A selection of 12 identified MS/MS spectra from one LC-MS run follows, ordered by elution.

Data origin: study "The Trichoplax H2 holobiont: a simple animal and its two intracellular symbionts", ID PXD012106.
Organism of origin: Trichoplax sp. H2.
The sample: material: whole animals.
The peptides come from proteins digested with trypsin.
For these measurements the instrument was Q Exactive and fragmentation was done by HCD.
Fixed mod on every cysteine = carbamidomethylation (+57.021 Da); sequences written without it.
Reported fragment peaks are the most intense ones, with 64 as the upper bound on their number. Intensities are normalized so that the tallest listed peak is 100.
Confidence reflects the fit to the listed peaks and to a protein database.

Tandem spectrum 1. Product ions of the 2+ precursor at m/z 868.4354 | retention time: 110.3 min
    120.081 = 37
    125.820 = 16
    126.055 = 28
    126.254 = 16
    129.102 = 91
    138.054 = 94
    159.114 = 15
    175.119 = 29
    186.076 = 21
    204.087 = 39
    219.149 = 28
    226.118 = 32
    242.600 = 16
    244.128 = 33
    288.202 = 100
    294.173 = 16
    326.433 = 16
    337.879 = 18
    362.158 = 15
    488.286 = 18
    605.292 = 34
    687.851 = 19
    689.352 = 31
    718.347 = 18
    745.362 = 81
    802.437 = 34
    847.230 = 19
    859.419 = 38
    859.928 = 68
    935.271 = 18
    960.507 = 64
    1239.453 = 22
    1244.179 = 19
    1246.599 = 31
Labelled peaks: y(2) 288.202; y(14)²⁺ 745.362; precursor-NH3²⁺ 859.928; y(9) 960.507; precursor-H2O²⁺ 859.419; immonium F 120.081; y(7) 802.437; b(5) 605.292; internal DK 244.128; y(6) 689.352; y(12) 1246.599; y(1) 175.119; a(2) 219.149; y(13)²⁺ 687.851; y(4) 488.286
Sequence: VFDKDGNGTINSAELR - 0.99

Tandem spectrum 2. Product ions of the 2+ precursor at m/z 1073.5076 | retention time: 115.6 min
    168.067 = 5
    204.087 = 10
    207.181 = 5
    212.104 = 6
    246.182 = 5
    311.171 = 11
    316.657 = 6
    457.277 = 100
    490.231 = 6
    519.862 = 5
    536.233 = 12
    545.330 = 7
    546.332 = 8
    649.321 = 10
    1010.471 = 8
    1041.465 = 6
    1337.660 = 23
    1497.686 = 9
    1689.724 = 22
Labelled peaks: y(4) 457.277; y(12) 1337.660; b(14) 1689.724; b(4) 536.233; internal NVP 311.171; b(5) 649.321; y(13) 1497.686; internal PN 212.104; y(2) 246.182
Sequence: KYEDICPSTHNMNVPNVK - 0.90

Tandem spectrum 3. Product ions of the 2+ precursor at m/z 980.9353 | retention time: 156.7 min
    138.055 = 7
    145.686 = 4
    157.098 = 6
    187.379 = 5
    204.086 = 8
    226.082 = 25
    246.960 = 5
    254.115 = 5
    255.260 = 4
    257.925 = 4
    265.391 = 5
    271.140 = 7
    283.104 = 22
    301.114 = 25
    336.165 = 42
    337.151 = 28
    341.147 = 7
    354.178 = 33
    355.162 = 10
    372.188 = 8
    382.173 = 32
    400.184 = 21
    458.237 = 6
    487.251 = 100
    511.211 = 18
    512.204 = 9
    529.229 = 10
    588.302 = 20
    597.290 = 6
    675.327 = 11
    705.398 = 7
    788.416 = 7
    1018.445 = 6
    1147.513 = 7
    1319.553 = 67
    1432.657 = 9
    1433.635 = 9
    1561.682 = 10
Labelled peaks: y(4) 487.251; y(12) 1319.553; b(4)-H2O 382.173; b(2)-H2O 226.082; b(3) 301.114; b(3)-H2O 283.104; b(4) 400.184; y(5) 588.302; b(5)-H2O 511.211; y(6) 675.327; y(14) 1561.682; b(5) 529.229; b(5)-NH3 512.204; y(13) 1432.657; y(3)-H2O 372.188; internal NGV 271.140; y(10) 1147.513; internal PNE 341.147; y(7) 788.416; internal GV 157.098
Sequence: ENGVEIGDEDDLSTPNEK - 0.99

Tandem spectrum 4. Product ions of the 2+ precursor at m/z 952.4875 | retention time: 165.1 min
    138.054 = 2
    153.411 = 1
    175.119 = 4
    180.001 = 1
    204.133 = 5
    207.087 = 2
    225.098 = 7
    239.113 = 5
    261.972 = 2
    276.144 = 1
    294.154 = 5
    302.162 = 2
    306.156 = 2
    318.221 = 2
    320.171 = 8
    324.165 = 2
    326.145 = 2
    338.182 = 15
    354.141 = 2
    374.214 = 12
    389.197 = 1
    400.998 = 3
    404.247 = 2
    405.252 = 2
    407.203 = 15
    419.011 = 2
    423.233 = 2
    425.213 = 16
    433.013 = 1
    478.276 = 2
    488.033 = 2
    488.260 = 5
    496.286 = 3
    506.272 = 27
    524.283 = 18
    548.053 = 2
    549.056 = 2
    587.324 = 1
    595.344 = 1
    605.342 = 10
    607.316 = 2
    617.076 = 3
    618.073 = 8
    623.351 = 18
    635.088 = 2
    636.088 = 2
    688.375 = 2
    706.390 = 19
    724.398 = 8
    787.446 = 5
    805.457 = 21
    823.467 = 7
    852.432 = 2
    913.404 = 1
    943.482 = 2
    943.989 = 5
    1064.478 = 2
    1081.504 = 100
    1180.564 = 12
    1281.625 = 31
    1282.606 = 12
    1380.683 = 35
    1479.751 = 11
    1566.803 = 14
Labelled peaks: y(9) 1081.504; y(12) 1380.683; y(11) 1281.625; b(5)-H2O 506.272; b(8)-H2O 805.457; b(7)-H2O 706.390; b(6) 623.351; b(5) 524.283; b(4) 425.213; b(4)-H2O 407.203; b(3) 338.182; y(14) 1566.803; y(3) 374.214; y(10) 1180.564; y(13) 1479.751; b(6)-H2O 605.342; b(3)-H2O 320.171; b(7) 724.398; internal HS 225.098; b(8) 823.467; internal TH 239.113; y(1) 175.119; b(10)²⁺ 496.286; internal HS-H2O 207.087; y(15)²⁺ 852.432; internal HSVV 423.233; internal HSV 324.165; internal THS 326.145; y(9)-NH3 1064.478; precursor-H2O²⁺ 943.482; internal HSV-H2O 306.156; y(7) 913.404
Sequence: VTHSVVTVPAYFNDAQR - 0.99

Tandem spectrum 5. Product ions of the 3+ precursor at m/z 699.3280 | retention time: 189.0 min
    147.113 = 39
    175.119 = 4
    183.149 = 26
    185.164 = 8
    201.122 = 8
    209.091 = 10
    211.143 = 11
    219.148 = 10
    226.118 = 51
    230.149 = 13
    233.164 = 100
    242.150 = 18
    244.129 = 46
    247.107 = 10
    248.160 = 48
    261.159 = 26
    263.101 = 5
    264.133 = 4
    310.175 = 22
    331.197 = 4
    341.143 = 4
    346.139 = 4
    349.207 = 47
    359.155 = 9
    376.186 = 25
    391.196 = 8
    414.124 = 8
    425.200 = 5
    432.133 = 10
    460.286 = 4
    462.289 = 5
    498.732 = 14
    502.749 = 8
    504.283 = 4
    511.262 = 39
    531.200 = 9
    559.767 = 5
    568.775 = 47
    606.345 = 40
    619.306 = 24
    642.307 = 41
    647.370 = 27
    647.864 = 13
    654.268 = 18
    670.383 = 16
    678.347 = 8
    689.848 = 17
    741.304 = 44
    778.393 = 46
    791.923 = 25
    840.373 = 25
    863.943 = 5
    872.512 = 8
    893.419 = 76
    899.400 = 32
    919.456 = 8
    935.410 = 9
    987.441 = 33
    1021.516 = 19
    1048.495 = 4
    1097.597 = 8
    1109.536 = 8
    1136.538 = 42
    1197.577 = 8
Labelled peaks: a(3) 244.129; y(7) 741.304; y(1) 147.113; y(9) 987.441; b(8) 899.400; y(8) 840.373; y(2) 310.175; y(6) 654.268; b(9)²⁺ 498.732; y(11) 1197.577; b(10) 1109.536; internal FVSG 391.196; y(3) 425.200; precursor²⁺ 1048.495
Sequence: GVDFHSQQPLFVSGGDDYK - 0.99

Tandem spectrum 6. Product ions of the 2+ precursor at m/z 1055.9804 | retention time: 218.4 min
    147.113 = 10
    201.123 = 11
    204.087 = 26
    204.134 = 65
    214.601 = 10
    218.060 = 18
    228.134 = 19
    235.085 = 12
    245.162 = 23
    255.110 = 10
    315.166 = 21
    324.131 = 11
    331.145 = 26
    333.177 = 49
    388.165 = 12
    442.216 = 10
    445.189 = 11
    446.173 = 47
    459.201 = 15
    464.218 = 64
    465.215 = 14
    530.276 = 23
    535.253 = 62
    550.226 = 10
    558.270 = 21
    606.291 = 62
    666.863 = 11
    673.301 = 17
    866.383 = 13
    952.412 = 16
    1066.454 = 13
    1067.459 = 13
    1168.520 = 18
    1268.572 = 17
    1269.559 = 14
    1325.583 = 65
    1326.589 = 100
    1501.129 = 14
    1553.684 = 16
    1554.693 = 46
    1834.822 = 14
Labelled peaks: y(13) iso1 1326.589; y(13) 1325.583; y(2) 204.134; y(4) 464.218; y(6) 606.291; y(5) 535.253; y(3) 333.177; internal CGID 446.173; internal AVC 331.145; a(6) 530.276; y(3)-H2O 315.166; b(6) 558.270; b(3) 228.134; internal CG 218.060; b(7) 673.301; y(12) 1268.572; y(15) 1553.684; y(9) 952.412; y(10) iso1 1067.459; y(10) 1066.454; b(4) 388.165; b(5) 445.189; y(1) 147.113
Sequence: GAVCGIDLGTTNSCVAAMEGK - 0.99

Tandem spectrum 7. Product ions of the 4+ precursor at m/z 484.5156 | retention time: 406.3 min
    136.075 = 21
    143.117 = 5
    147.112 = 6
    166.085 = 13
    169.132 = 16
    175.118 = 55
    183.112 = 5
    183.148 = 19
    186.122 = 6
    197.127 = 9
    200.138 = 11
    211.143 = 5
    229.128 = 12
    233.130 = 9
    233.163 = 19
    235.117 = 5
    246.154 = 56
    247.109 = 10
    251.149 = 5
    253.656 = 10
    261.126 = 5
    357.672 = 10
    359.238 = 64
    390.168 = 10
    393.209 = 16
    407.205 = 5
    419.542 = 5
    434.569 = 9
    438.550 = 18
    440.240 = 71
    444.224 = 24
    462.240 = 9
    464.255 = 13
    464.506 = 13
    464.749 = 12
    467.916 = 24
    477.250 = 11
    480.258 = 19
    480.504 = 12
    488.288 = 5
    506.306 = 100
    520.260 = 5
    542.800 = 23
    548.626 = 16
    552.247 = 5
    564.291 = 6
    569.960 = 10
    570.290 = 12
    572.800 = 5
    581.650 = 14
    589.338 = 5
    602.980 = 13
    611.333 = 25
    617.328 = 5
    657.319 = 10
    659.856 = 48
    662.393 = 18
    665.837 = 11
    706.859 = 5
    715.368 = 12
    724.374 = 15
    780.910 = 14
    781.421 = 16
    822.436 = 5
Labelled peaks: y(4) 506.306; y(11)³⁺ 440.240; y(3) 359.238; y(2) 246.154; y(1) 175.118; y(11)²⁺ 659.856; y(10)²⁺ 611.333; b(11)³⁺ 444.224; y(9)²⁺ 542.800; precursor-NH3⁴⁺ 480.258; y(6) 662.393; y(12)²⁺ 724.374; y(13)²⁺ 780.910; y(15)³⁺ 602.980; y(14)³⁺ iso1 570.290; b(12)²⁺ 715.368; y(2)-NH3 229.128; y(8)²⁺ 464.749; b(11)²⁺ 665.837; b(12)³⁺ 477.250; y(4)²⁺ 253.656; y(14)³⁺ 569.960; internal M(+15.99)IE 390.168; b(11)-NH3²⁺ 657.319; internal VM(+15.99) 247.109; internal M(+15.99)I-CO 233.130; b(9)-NH3²⁺ 564.291; b(4) 488.288; b(9)²⁺ 572.800; b(12)-NH3²⁺ 706.859; internal EPHR 520.260; internal PH 235.117; internal M(+15.99)I 261.126; b(5) 617.328; a(5) 589.338; b(2)-NH3 211.143
Sequence: KVM(+15.99)IEPHRHEGVFIAR - 0.99

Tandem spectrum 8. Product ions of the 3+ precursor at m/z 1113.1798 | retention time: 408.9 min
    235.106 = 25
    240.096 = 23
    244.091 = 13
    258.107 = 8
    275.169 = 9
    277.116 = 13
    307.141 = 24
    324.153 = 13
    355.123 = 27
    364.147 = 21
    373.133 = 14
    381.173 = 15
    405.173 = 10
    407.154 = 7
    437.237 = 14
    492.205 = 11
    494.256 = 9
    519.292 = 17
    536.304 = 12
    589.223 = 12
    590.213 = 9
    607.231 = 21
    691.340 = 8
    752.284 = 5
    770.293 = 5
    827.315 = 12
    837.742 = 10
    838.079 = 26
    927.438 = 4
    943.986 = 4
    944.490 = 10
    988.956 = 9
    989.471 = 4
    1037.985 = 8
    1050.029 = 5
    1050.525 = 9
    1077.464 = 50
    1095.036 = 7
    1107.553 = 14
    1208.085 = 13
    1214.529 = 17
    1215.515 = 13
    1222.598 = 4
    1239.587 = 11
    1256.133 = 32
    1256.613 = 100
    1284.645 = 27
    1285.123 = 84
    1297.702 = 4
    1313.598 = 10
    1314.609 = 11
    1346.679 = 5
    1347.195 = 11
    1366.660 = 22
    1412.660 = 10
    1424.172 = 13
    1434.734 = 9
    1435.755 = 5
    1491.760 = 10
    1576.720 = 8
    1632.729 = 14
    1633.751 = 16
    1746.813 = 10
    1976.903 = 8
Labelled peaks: y(9) 1077.464; internal EQD-H2O 355.123; b(2) 235.106; y(2) 307.141; b(3) 364.147; b(5) 607.231; y(10) 1214.529; y(4) 519.292; internal GPPE 381.173; internal PPEI 437.237; y(14) 1632.729; internal EQD 373.133; internal PPE 324.153; internal PPEIV 536.304; b(5)-H2O 589.223; b(7) 827.315; b(4) 492.205; y(11) iso1 1314.609; internal FEQ 405.173; y(11) 1313.598; y(12) 1412.660; y(6) 691.340; y(18)²⁺ 1037.985; internal QDY 407.154; b(6) 770.293; b(6)-H2O 752.284
Sequence: SFEQDYGPPEIVTELGYVVHPCEGDLVCK - 0.99

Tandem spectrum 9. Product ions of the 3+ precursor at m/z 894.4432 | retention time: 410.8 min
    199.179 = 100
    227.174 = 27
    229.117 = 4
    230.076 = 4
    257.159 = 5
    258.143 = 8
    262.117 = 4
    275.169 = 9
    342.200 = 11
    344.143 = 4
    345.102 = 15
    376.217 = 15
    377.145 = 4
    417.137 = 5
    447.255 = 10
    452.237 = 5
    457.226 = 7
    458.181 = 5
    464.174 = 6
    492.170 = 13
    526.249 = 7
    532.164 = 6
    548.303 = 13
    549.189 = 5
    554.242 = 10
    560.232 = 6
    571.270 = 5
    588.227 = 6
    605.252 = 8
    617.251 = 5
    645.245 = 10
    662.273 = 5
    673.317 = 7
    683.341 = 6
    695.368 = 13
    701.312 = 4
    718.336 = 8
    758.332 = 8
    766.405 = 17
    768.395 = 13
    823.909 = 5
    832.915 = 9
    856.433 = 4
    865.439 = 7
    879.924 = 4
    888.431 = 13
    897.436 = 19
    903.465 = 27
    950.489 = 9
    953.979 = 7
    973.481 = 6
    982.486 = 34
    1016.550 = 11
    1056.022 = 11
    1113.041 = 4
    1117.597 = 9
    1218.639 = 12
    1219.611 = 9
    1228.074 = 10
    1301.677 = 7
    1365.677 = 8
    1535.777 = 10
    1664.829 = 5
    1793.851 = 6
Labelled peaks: a(2) 199.179; y(18)²⁺ 982.486; b(2) 227.174; y(8) 903.465; y(16)²⁺ 897.436; y(7) 766.405; y(3) 376.217; internal DDN 345.102; internal DDNF 492.170; y(5) 548.303; y(14)²⁺ 768.395; y(6) 695.368; b(8) 888.431; y(11) 1218.639; y(19)²⁺ 1056.022; y(9) 1016.550; b(3) 342.200; y(22)²⁺ 1228.074; y(4) 447.255; b(5)-NH3 554.242; y(14) 1535.777; y(2) 275.169; y(15)²⁺ 832.915; y(10) 1117.597; y(18)-CH4SO²⁺ 950.489; b(6) 718.336; y(12) 1365.677; y(2)-NH3 258.143; b(7)-NH3 758.332; y(17)²⁺ 953.979; b(4) 457.226; y(12)-CH4SO 1301.677; y(16)-CH4SO²⁺ 865.439; y(12)²⁺ 683.341; y(18)-H2O²⁺ 973.481; y(16) 1793.851; y(15)-H2O²⁺ 823.909; b(5) 571.270; y(2)-H2O 257.159; y(8)²⁺ 452.237; y(15) 1664.829; internal DNF 377.145; y(20)²⁺ 1113.041; internal DN 230.076; internal NF 262.117; internal ID 229.117; internal IDD 344.143; b(6)-NH3 701.312
Sequence: IIDDNFGIEEGLM(+15.99)TTIHAFTATQK - 0.99

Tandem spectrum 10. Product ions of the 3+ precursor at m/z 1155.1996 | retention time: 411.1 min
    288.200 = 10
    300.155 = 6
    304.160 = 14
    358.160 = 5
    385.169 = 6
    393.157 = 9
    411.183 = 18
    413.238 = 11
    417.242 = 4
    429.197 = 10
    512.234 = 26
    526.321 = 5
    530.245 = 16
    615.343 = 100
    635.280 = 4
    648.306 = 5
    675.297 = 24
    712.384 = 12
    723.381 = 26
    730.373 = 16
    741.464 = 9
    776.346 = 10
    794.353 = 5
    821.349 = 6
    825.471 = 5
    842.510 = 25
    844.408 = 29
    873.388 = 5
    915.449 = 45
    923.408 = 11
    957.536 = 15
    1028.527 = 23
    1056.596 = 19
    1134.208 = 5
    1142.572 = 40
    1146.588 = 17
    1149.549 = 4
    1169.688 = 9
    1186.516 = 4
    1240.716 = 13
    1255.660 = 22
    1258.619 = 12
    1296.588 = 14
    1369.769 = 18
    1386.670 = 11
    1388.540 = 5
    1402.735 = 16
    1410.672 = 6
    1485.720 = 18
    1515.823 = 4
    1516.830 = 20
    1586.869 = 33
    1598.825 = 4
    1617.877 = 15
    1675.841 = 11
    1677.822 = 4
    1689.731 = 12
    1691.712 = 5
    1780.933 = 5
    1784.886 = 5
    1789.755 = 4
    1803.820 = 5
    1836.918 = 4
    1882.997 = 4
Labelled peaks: y(5) 615.343; y(8) 915.449; y(10) 1142.572; y(7) 844.408; y(9) 1028.527; y(11) 1255.660; y(6) 730.373; y(12) 1402.735; y(2) 304.160; y(14) 1675.841; b(5)-H2O 648.306; y(3) 417.242; y(13) 1515.823
Sequence: FFKQDFEENGSMDNVCLFLNLANDPTIER - 0.90

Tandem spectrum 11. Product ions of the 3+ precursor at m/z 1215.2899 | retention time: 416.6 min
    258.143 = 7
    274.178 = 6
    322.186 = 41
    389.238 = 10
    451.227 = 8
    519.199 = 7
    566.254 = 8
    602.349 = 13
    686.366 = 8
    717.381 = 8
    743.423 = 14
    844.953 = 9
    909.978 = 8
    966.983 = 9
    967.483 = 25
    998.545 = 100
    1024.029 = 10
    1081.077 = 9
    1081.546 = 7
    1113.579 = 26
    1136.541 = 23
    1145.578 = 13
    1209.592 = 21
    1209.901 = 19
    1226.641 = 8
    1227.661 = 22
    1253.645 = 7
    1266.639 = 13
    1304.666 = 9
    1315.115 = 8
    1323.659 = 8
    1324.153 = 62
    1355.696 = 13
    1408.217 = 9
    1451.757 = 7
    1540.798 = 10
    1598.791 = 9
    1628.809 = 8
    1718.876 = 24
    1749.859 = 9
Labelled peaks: y(9) 998.545; b(3) 322.186; y(10) 1113.579; b(20)-NH3²⁺ 1136.541; b(21)²⁺ 1209.592; y(12) 1355.696; y(5) 602.349; y(3) 389.238; b(15)²⁺ 844.953; b(17)²⁺ 966.983; y(14) 1598.791; b(23)²⁺ 1323.659; y(11) 1226.641; y(6) 717.381; b(5) 566.254; b(4) 451.227; b(23)-NH3²⁺ 1315.115; y(2)-H2O 258.143
Sequence: AHLEDCLSLGRPLLIEDINEELDPALDNVLEK - 0.90

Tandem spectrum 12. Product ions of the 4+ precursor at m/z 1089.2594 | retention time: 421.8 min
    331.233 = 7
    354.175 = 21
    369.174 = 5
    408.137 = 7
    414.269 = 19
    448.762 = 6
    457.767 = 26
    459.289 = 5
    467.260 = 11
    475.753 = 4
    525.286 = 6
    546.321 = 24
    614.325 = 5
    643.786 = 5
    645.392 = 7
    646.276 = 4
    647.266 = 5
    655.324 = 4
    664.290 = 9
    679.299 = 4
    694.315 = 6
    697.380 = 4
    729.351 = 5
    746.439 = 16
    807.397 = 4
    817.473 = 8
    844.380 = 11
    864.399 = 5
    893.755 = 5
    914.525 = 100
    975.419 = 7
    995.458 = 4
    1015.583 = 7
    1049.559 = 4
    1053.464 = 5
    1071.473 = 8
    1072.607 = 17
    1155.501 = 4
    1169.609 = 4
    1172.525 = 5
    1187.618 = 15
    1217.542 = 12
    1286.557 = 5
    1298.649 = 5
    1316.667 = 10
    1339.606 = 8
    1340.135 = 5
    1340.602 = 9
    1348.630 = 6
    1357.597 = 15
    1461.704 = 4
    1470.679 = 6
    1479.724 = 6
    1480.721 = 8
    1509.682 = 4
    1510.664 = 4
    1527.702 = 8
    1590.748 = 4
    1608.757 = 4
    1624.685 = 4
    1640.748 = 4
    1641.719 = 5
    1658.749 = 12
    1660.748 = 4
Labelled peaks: y(9) 914.525; y(9)²⁺ 457.767; y(5) 546.321; internal PQQ 354.175; y(11) 1072.607; y(7) 746.439; b(13) 1357.597; y(12) 1187.618; b(16) 1658.749; internal PQQL 467.260; y(13) 1316.667; b(6) 664.290; y(14) iso1 1480.721; y(8) 817.473; b(15) 1527.702; b(9) 1071.473; y(10) 1015.583; y(6) 645.392; y(3) 331.233; internal YED 408.137; y(14) 1479.724; y(9)-H2O²⁺ 448.762; y(24)²⁺ 1348.630; b(14) 1470.679; y(24)-NH3²⁺ 1340.135; y(13)-H2O 1298.649; y(4) 459.289; b(9)-H2O 1053.464; b(10) 1172.525; b(12) 1286.557; internal PQQLFD 729.351; b(6)-NH3 647.266; b(4)-H2O 369.174; internal PQQLF 614.325; b(16)-NH3 1641.719; y(12)-H2O 1169.609; b(6)-H2O 646.276; b(15)-NH3 1510.664; y(14)-H2O 1461.704; b(10)-NH3 1155.501; b(15)-H2O 1509.682; y(15)-H2O 1590.748; y(15) 1608.757; b(16)-H2O 1640.748
Sequence: EGLSYNPYFTGGAIGMPQQLFDDMLEYEDGTPATVSQLAK - 0.99